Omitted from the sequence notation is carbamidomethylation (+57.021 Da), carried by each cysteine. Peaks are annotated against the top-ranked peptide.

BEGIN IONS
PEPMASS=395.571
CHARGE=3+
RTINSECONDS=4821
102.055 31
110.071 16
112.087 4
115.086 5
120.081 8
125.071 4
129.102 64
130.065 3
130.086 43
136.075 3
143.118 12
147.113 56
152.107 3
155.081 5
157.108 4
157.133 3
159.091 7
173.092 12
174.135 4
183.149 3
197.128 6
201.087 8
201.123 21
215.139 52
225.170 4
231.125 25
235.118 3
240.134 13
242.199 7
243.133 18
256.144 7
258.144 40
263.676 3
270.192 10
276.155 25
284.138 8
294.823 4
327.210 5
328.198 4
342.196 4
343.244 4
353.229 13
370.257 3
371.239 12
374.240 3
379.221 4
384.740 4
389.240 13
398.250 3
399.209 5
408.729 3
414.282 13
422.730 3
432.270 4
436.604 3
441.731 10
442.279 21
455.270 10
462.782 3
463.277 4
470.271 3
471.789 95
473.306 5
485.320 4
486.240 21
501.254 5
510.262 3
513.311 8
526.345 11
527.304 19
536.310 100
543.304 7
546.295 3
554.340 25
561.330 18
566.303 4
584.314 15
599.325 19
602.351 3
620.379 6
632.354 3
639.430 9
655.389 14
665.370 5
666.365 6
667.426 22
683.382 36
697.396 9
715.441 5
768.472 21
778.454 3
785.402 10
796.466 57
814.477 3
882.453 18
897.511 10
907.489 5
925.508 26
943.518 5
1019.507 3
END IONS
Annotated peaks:
m/z 147.113: y1
m/z 276.155: y2
m/z 389.240: y3
m/z 602.351: y5
m/z 715.441: y6
m/z 471.789: y8(2+)
m/z 536.310: y9(2+)
m/z 243.133: b2
m/z 470.271: b4
m/z 697.396: b6
m/z 796.466: b7
m/z 129.102: y1-H2O
m/z 130.086: y1-NH3
m/z 258.144: y2-H2O
m/z 462.782: y8-H2O(2+)
m/z 463.277: y8-NH3(2+)
m/z 527.304: y9-H2O(2+)
m/z 778.454: b7-H2O
m/z 215.139: a2
m/z 442.279: a4
m/z 768.472: a7
m/z 173.092: int EA-CO
m/z 201.087: int EA
m/z 242.199: int RL-CO
m/z 270.192: int RL
m/z 455.270: int ARLN
m/z 102.055: imm(E)
m/z 112.087: imm(R-NH3)
Proposed peptides: {"LEARLNVLEK": 0.99}
PTMs: none; Formula: C52H93N15O16; Calculated monoisotopic mass: 1183.6925 Da; Intensity explained: 55%; Bonds covered: 8 of 9; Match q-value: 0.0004; Protein match: Elongation factor 1-delta (EEF1D, P29692); Organism: Homo sapiens; Residues whose order the peaks leave open: A3-R4

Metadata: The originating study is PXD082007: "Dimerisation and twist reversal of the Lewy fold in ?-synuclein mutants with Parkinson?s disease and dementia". Derived from Homo sapiens. The sample: material: brain; extract: sarkosyl-insoluble fraction; method: label-free LC-MS/MS, Q Exactive Plus. The proteins had been digested by trypsin. Note that fragmentation was by HCD.